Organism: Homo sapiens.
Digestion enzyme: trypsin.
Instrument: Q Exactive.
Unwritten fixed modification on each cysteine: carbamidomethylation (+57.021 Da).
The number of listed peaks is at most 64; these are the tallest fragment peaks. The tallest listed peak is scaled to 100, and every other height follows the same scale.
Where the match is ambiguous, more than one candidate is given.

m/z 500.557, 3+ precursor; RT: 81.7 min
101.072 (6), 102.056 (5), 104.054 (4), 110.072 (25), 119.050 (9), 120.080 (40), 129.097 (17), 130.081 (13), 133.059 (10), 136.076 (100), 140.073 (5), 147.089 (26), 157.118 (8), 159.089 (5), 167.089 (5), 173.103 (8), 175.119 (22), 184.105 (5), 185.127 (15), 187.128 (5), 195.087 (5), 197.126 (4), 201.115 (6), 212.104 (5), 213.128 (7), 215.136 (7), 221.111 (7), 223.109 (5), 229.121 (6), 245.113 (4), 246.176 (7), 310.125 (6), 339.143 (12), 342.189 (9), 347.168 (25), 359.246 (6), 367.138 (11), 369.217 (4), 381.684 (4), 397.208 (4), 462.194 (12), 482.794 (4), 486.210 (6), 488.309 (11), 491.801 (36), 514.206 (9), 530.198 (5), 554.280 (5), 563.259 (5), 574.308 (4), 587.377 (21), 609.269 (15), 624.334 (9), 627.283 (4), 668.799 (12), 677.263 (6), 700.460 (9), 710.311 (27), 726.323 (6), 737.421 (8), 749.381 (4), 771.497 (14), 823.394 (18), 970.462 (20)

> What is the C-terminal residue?
Arginine, symbol R.

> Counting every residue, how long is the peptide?
13 residues.

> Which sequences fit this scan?
YGDGHFITFDGDR
Reliability: 0.99

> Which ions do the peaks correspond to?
{"175.119": "y1 +R", "347.168": "y3 +GD", "462.194": "y4 +D", "710.311": "y6 +TF", "823.394": "y7 +I", "970.462": "y8 +F", "668.799": "y12^2", "530.198": "b5", "677.263": "b6 +F", "195.087": "GH internal", "367.138": "GDGH internal", "110.072": "immonium H", "120.080": "immonium F", "136.076": "immonium Y"}

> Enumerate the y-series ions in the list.
y1, y3, y4, y6, y7, y8 and y12.

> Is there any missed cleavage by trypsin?
No, none.

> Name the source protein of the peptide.
Mucin-5B (MUC5B, Q9HC84), residues 898 to 910.